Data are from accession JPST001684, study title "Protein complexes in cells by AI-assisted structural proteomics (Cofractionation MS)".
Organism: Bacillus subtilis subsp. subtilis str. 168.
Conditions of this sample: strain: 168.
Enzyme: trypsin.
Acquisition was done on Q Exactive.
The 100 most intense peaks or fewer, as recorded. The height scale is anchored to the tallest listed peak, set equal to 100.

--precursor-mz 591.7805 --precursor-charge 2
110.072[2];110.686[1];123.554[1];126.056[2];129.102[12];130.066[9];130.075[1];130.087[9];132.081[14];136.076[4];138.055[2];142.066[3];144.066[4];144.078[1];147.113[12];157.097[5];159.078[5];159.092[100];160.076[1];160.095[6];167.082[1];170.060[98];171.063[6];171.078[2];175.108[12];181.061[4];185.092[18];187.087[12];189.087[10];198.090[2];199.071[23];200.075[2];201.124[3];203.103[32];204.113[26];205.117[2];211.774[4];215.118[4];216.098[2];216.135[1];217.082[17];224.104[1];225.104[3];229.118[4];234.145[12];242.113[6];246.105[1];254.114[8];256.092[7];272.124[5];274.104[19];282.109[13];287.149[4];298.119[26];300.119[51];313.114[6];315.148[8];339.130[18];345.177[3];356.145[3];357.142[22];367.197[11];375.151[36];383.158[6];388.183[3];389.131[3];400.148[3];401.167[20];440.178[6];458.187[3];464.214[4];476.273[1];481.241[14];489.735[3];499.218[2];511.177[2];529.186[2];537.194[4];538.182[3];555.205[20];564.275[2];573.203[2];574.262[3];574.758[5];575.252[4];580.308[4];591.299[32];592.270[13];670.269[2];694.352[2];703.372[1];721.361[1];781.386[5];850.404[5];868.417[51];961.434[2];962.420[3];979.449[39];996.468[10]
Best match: WQSSNVNGYK 99%
Modifications: none; Molecular formula: C52H75N15O17; Share of listed intensity explained: 32%; Bond coverage: 8 of 9; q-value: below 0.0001; From protein: UDP-glucose 4-epimerase (galE, P55180); Organism: Bacillus subtilis; Precursor neutral mass: 1181.546 Da; Order not shown by the fragments: G8-Y9
Labelled peaks:
| m/z | ion |
|---|---|
| 159.092 | immonium W |
| 868.417 | y8 |
| 979.449 | y9-NH3 |
| 298.119 | b2-NH3 |
| 481.241 | y4 |
| 147.113 | y1 |
| 129.102 | y1-H2O |
| 367.197 | y3 |
| 996.468 | y9 |
| 130.087 | y1-NH3 |
| 315.148 | b2 |
| 160.095 | immonium W+i |
| 781.386 | y7 |
| 850.404 | y8-H2O |
| 464.214 | y4-NH3 |
| 136.076 | immonium Y |
| 287.149 | a2 |
| 580.308 | y5 |
| 489.735 | y9-H2O(2+) |
| 388.183 | internal SSNV |
| 694.352 | y6 |